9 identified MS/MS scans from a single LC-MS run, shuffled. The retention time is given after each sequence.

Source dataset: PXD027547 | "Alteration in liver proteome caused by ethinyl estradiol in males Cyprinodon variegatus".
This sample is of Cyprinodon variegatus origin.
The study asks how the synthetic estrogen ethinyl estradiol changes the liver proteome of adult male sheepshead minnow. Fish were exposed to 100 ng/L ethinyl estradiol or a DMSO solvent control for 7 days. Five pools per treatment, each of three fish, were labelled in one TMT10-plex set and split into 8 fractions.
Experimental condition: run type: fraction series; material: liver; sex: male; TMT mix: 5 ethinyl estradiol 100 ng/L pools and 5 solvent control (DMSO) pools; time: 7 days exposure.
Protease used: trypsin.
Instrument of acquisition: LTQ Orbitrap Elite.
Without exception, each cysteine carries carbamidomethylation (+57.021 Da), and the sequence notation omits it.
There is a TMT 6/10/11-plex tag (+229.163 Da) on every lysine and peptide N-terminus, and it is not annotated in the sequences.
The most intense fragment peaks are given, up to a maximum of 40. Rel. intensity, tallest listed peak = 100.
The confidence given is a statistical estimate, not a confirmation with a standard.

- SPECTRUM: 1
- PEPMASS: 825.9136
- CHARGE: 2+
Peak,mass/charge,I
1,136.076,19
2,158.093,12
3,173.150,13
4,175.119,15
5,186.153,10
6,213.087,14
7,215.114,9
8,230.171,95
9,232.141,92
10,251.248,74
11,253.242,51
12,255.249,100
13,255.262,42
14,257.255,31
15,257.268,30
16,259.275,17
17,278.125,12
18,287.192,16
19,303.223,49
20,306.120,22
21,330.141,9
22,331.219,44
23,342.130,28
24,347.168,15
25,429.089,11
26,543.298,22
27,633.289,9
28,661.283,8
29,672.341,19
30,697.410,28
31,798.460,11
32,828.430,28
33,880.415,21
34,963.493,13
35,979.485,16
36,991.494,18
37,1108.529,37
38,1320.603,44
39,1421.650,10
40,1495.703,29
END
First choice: TPDEVGYIAEDGR, 0.99
Peak identities:
  175.119 y1
  232.141 y2
  347.168 y3
  880.415 y8
  979.485 y9
  1108.529 y10
  1320.603 y12
  331.219 b1
  543.298 b3
  672.341 b4
  828.430 b6
  991.494 b7
  158.093 y1-NH3
  215.114 y2-NH3
  330.141 y3-NH3
  303.223 a1
  963.493 a7
  213.087 internal-PD
  342.130 internal-PDE
  661.283 internal-PDEVGY
  136.076 imm Y
  230.171 tag ion
Retention time: 96.6 min

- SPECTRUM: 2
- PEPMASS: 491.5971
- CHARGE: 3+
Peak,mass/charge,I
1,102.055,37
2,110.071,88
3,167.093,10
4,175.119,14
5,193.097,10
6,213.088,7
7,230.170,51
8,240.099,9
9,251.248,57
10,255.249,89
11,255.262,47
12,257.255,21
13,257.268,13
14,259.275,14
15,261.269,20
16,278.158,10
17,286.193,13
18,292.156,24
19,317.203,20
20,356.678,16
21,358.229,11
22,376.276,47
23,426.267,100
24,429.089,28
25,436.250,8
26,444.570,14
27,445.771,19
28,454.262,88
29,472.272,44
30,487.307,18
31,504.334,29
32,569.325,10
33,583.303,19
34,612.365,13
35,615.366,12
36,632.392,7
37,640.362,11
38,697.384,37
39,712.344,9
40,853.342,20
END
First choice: SHEEEQQK, 0.99
Peak identities:
  376.276 y1
  504.334 y2
  632.392 y3
  317.203 b1
  454.262 b2
  583.303 b3
  292.156 b3^2
  712.344 b4
  356.678 b4^2
  487.307 y2-NH3
  615.366 y3-NH3
  436.250 b2-H2O
  426.267 a2
  102.055 imm E
  110.071 imm H
  230.170 tag ion
Retention time: 31.4 min

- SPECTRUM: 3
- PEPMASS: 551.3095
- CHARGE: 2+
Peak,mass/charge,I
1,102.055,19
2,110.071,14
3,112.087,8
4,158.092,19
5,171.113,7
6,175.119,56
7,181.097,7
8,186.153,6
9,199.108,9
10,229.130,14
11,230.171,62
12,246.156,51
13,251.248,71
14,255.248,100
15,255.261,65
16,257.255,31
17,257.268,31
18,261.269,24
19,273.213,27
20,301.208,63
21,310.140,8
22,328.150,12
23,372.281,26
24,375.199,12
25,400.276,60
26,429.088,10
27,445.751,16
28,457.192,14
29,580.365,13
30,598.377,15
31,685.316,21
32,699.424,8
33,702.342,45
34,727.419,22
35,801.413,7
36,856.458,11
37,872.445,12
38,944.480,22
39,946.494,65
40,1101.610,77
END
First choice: AVPTEEAR, 0.99
Peak identities:
  175.119 y1
  246.156 y2
  375.199 y3
  702.342 y6
  801.413 y7
  301.208 b1
  400.276 b2
  598.377 b4
  727.419 b5
  856.458 b6
  158.092 y1-NH3
  229.130 y2-NH3
  685.316 y6-NH3
  580.365 b4-H2O
  273.213 a1
  372.281 a2
  699.424 a5
  1101.610 precursor
  310.140 internal-PTE-H2O
  328.150 internal-PTE
  457.192 internal-PTEE
  102.055 imm E
  112.087 imm R-NH3
  230.171 tag ion
Retention time: 50.3 min

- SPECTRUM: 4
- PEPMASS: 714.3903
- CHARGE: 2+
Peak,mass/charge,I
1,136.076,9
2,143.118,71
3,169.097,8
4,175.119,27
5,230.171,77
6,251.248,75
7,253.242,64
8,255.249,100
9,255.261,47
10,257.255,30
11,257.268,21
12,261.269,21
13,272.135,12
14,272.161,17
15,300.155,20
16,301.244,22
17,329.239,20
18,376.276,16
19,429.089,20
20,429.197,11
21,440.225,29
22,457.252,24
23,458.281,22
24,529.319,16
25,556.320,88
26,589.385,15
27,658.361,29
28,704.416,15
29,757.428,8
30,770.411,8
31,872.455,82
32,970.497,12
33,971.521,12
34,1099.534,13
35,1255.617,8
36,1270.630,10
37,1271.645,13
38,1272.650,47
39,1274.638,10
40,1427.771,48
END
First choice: VEAEVDVPANR, 0.99
Peak identities:
  175.119 y1
  457.252 y4
  556.320 y5
  770.411 y7
  970.497 y9
  1099.534 y10
  329.239 b1
  458.281 b2
  529.319 b3
  658.361 b4
  757.428 b5
  872.455 b6
  971.521 b7
  272.135 y2-NH3
  440.225 y4-NH3
  301.244 a1
  1427.771 precursor
  300.155 internal-AEV
  429.197 internal-EAEV
  230.171 tag ion
Retention time: 81.5 min

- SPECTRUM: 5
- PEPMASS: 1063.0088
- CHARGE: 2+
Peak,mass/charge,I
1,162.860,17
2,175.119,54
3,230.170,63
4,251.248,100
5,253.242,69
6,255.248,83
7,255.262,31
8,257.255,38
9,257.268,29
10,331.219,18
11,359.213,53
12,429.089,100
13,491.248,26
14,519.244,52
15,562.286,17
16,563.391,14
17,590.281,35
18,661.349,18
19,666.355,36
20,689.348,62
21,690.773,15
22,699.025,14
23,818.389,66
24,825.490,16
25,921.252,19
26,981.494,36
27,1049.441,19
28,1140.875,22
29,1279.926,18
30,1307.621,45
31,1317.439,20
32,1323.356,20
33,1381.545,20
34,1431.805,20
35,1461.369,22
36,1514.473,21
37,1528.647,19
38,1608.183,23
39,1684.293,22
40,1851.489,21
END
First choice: ECAVEPNDTVDTLYNR, 0.99
Peak identities:
  175.119 y1
  666.355 y5
  981.494 y8
  491.248 y8^2
  1307.621 y11
  359.213 b1
  519.244 b2
  590.281 b3
  689.348 b4
  818.389 b5
  331.219 a1
  562.286 a3
  661.349 a4
  230.170 tag ion
Retention time: 103.4 min

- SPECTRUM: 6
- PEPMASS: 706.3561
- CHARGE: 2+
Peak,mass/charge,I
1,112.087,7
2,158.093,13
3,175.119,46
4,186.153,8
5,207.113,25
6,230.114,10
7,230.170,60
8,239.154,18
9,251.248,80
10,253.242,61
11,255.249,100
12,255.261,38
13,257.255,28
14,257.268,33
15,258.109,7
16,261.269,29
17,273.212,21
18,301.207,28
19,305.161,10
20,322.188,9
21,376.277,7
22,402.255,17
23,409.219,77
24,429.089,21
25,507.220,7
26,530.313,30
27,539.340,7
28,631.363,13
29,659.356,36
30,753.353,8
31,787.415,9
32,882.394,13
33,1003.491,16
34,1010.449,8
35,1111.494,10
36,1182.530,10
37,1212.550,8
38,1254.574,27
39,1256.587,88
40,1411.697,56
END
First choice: ATQEQTDSFR, 0.99
Peak identities:
  175.119 y1
  322.188 y2
  409.219 y3
  753.353 y6
  882.394 y7
  1010.449 y8
  1111.494 y9
  301.207 b1
  402.255 b2
  530.313 b3
  659.356 b4
  787.415 b5
  1003.491 b7
  158.093 y1-NH3
  305.161 y2-NH3
  507.220 y4-NH3
  273.212 a1
  631.363 a4
  1411.697 precursor
  112.087 imm R-NH3
  230.170 tag ion
Retention time: 55.0 min

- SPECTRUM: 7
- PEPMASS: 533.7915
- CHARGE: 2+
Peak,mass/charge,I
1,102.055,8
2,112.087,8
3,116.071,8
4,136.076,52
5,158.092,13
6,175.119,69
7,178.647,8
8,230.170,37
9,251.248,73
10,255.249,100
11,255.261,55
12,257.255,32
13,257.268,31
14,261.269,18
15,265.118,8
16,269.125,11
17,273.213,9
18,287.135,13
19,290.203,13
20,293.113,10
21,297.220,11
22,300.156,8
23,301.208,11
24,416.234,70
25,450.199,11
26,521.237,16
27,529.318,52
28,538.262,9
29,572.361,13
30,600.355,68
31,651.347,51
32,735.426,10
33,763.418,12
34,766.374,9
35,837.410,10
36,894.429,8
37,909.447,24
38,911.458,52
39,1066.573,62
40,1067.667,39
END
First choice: ADLAYER, 0.99
Peak identities:
  175.119 y1
  538.262 y4
  651.347 y5
  766.374 y6
  301.208 b1
  416.234 b2
  529.318 b3
  600.355 b4
  763.418 b5
  158.092 y1-NH3
  287.135 y2-NH3
  450.199 y3-NH3
  521.237 y4-NH3
  273.213 a1
  572.361 a4
  735.426 a5
  1066.573 precursor
  265.118 internal-YE-CO
  293.113 internal-YE
  300.156 internal-DLA
  102.055 imm E
  112.087 imm R-NH3
  136.076 imm Y
  230.170 tag ion
Retention time: 69.3 min

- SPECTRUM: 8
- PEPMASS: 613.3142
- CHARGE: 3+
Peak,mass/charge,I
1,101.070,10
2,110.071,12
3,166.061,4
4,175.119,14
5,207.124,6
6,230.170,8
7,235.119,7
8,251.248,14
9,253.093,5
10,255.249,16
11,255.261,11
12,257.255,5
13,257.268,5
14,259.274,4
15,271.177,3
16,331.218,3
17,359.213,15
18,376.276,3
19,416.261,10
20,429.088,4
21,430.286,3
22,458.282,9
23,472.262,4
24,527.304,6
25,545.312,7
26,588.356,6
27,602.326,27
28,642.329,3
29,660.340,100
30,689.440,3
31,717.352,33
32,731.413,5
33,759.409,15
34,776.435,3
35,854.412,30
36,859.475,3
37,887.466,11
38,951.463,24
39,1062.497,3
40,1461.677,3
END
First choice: EVSDVQPHDGEGALR, 0.99
Peak identities:
  175.119 y1
  416.261 y4
  602.326 y6
  717.352 y7
  854.412 y8
  951.463 y9
  359.213 b1
  458.282 b2
  545.312 b3
  660.340 b4
  759.409 b5
  887.466 b6
  271.177 y2-NH3
  1062.497 y10-NH3
  527.304 b3-H2O
  642.329 b4-H2O
  1461.677 b12-H2O
  331.218 a1
  430.286 a2
  731.413 a5
  859.475 a6
  207.124 internal-PH-CO
  235.119 internal-PH
  253.093 internal-HD
  101.070 imm Q
  110.071 imm H
  230.170 tag ion
Retention time: 66.2 min

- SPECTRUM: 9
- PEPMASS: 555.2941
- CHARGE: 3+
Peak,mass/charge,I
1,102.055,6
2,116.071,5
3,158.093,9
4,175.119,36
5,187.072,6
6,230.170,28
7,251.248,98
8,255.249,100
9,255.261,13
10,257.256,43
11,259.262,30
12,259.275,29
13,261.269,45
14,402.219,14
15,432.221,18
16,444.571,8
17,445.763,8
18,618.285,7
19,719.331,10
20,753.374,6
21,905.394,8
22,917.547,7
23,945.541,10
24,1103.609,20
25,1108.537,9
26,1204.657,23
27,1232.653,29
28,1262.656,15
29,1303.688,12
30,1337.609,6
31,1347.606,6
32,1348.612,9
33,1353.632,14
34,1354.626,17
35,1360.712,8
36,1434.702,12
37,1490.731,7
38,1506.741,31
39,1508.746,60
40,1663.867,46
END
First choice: GDKGETGEAGER, 0.99
Peak identities:
  175.119 y1
  432.221 y4
  618.285 y6
  719.331 y7
  905.394 y9
  1262.656 y10
  402.219 b2
  945.541 b5
  1103.609 b7
  1232.653 b8
  1303.688 b9
  1360.712 b10
  158.093 y1-NH3
  917.547 a5
  1204.657 a8
  1663.867 precursor
  102.055 imm E
  230.170 tag ion
Retention time: 37.6 min